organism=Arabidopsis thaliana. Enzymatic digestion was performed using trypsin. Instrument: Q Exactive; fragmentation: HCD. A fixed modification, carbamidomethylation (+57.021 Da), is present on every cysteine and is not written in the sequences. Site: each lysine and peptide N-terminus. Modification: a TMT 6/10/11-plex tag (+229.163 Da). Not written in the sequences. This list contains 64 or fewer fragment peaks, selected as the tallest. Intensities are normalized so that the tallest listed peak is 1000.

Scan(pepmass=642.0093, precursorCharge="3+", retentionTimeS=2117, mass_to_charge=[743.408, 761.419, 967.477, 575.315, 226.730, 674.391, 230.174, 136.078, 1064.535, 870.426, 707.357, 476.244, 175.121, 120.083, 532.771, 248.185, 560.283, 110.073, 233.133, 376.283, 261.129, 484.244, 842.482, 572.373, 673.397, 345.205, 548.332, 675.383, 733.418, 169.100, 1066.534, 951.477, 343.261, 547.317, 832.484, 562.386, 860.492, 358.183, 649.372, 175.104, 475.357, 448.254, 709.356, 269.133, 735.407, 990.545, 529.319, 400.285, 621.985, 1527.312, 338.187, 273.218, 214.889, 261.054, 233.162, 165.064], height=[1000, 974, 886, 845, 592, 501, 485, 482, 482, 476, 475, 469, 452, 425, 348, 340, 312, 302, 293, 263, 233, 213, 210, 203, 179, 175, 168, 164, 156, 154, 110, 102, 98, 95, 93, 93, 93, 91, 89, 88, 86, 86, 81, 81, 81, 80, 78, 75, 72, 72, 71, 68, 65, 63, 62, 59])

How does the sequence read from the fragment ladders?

The precursor ion (m/z 642.0093, charge 3+) has a neutral mass of 1923.006 Da.

y series, reading in from the C-terminus, initial value water plus a proton (19.018):
y1 175.121: +156.103 = R
y(n) 560.283: +385.162 = a gap that this step does not resolve
y(n) 707.357: +147.074 = F
y(n) 870.426: +163.069 = Y
y(n) 967.477: +97.051 = P
y(n) 1064.535: +97.058 = P
Whole peptide (MH+) minus the last y ion: 859.48 = a gap that this step does not resolve

b series (read from the N-terminus; start 1.007, a proton):
b1 345.205: +344.198 = D with the terminal +229.16
b2 476.244: +131.039 = M
b3 575.315: +99.071 = V
b4 674.391: +99.076 = V
b5 761.419: +87.028 = S
b6 860.492: +99.073 = V

Partial sequence: DMVVSVPPYF{385.162}R.

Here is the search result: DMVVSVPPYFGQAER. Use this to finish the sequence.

385.162 = GQAE (calculated 385.160)
Total: 1922.976 Da calculated, 1923.006 Da from the precursor.

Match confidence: 0.99
Ion assignments:
  743.41 b5-H2O
  761.42 b5
  967.48 y8
  575.32 b3
  674.39 b4
  230.17 cleaved tag
  136.08 Imm-Y
  1064.54 y9
  870.43 y7
  707.36 y6
  476.24 b2
  175.12 y1
  120.08 Imm-F
  532.77 y9++
  560.28 y5
  233.13 internal-PY-CO
  261.13 internal-PY
  484.24 y8++
  842.48 b6-H2O
  345.21 b1
  675.38 b4 M+1
  733.42 a5
  547.32 a3
  832.48 a6
  860.49 b6
  358.18 y3-NH3
  448.25 a2